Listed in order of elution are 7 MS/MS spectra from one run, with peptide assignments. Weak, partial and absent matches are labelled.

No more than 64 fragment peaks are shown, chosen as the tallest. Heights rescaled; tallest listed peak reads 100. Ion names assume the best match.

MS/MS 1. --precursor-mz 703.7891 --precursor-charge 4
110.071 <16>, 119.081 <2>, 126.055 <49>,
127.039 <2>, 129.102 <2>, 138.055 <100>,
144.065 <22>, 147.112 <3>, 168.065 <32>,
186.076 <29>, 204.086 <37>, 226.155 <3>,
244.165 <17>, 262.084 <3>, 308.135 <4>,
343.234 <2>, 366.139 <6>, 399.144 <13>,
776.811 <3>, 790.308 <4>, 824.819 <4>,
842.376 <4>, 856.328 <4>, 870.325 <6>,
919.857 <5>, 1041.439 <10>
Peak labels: none
Rank 1: unidentified

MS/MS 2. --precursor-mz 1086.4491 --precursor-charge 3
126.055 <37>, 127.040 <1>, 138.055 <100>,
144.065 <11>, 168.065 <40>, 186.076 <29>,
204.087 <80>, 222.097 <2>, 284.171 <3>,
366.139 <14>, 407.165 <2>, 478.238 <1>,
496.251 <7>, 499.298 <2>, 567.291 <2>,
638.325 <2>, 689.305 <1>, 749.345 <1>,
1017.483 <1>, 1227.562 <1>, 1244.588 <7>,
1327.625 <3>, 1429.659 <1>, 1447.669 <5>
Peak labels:
284.171	y(2) +HK
496.251	y(4) +PD
567.291	y(5) +A
638.325	y(6) +A
749.345	b(7)
478.238	y(4)-H2O
138.055	HexNAc fragment oxonium
144.065	HexNAc fragment oxonium
168.065	HexNAc-2H2O oxonium
186.076	HexNAc-H2O oxonium
204.087	HexNAc oxonium
366.139	HexHexNAc oxonium
1244.588	Y0
1447.669	Y1
Rank 1: NLSYEAAPDHK, glycosylated (about 2013 Da of glycan, composition uncertain), probability 0.90

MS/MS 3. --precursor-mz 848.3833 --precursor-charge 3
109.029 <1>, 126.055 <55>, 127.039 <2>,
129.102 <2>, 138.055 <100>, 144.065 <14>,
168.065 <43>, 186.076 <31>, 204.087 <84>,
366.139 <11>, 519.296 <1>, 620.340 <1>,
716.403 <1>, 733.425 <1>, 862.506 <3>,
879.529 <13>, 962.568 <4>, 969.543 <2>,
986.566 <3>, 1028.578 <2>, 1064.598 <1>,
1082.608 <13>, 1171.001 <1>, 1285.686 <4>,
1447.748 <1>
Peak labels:
519.296	b(4)
620.340	b(5) +T
733.425	b(6) +L
129.102	y(1)-H2O
716.403	b(6)-NH3
138.055	HexNAc fragment oxonium
144.065	HexNAc fragment oxonium
168.065	HexNAc-2H2O oxonium
186.076	HexNAc-H2O oxonium
204.087	HexNAc oxonium
366.139	HexHexNAc oxonium
879.529	Y0
1082.608	Y1
1285.686	Y2
1447.748	Y3
Rank 1: KLN[+1663.6082]YTLK, probability 0.90
Chemical formula: C105H175N15O56; Matched intensity: 81%; Protein's organism: Mus musculus

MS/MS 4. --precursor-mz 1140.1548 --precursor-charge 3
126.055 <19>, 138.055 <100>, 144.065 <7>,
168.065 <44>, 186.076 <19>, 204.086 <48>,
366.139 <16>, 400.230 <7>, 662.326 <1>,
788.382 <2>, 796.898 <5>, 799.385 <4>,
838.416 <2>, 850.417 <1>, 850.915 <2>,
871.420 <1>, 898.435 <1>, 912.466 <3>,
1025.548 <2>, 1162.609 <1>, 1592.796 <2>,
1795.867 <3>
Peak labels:
400.230	y(3) +QPR
662.326	y(5) +FD
799.385	y(6) +H
912.466	y(7) +I
1025.548	y(8) +I
1162.609	y(9) +H
138.055	HexNAc fragment oxonium
144.065	HexNAc fragment oxonium
168.065	HexNAc-2H2O oxonium
186.076	HexNAc-H2O oxonium
204.086	HexNAc oxonium
366.139	HexHexNAc oxonium
796.898	Y0++
898.435	Y1++
1592.796	Y0
1795.867	Y1
Rank 1: N[+1825.6610]STQHIIHFDQPR, probability 0.90
Chemical formula: C139H220N28O71; Matched intensity: 91%; Protein's organism: Mus musculus

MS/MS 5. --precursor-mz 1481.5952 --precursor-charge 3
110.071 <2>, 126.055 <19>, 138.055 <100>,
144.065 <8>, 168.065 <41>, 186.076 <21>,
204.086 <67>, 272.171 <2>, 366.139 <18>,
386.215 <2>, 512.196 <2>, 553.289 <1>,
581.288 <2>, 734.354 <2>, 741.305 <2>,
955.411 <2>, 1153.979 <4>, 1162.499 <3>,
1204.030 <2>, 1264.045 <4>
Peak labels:
272.171	y(2) +PR
386.215	y(3) +N
581.288	b(5)
741.305	b(6) +C[+57.0215]
955.411	b(8) +VD
553.289	a(5)
138.055	HexNAc fragment oxonium
144.065	HexNAc fragment oxonium
168.065	HexNAc-2H2O oxonium
186.076	HexNAc-H2O oxonium
204.086	HexNAc oxonium
366.139	HexHexNAc oxonium
512.196	HexHexNAcFuc oxonium
1162.499	Y0++
1264.045	Y1++
110.071	imm H
Rank 1: MLAQHC[+57.0215]VDANNTFC[+57.0215]FENPR with an N-glycan of about 2118 Da, composition not settled, taking the precursor as the M+1 isotope peak, probability 0.90

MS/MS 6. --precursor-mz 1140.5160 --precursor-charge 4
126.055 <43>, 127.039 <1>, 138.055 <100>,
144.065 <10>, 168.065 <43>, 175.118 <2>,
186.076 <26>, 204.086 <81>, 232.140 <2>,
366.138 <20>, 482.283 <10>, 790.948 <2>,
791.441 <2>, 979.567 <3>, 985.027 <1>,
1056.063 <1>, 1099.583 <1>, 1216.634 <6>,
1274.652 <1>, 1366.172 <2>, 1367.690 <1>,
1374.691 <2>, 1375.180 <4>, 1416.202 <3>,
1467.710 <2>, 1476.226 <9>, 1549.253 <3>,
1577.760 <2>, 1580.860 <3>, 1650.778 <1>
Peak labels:
175.118	y(1) +R
232.140	y(2) +G
482.283	y(4) +LH
979.567	y(9)
985.027	y(18)++
1056.063	y(20)++ +AA
1099.583	y(21)++ +S
1216.634	y(23)++ +SF
138.055	HexNAc fragment oxonium
144.065	HexNAc fragment oxonium
168.065	HexNAc-2H2O oxonium
186.076	HexNAc-H2O oxonium
204.086	HexNAc oxonium
366.138	HexHexNAc oxonium
1374.691	Y0++
1476.226	Y1++
1549.253	Y1+Fuc++
1577.760	Y2++
1650.778	Y2+Fuc++
Rank 1: SN[+1809.6661]DSFSAASIIFSNGRDLLVGDLHGR isolated at M+1, probability 0.90
Chemical formula: C188H301N41O89; Matched intensity: 84%; Protein's organism: Mus musculus

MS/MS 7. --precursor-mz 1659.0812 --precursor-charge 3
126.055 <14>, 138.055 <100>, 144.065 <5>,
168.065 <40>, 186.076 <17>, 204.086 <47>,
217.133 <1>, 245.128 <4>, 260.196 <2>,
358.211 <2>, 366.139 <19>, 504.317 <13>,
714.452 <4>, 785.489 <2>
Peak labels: none
Rank 1: unknown

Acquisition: The sample material stems from Mus musculus. The study maps site-specific N-glycoforms across six mouse tissues (kidney, liver, pancreas, spleen, stomach, testis) to compare glycan heterogeneity between tissues. It uses an MS1-based glycopeptide detection method (Glyco-RIDGE). Glycopeptides were desialylated and some were fractionated on reversed-phase (ODS) before LC-MS. Tissue proteins digested, glycopeptides enriched and desialylated (sialidase), optionally fractionated on ODS; analysed on monolithic column nanoLC with LTQ Orbitrap Velos, data-dependent HCD. Sample details: material: kidney. The protease here was trypsin. Instrument used: LTQ Orbitrap Velos.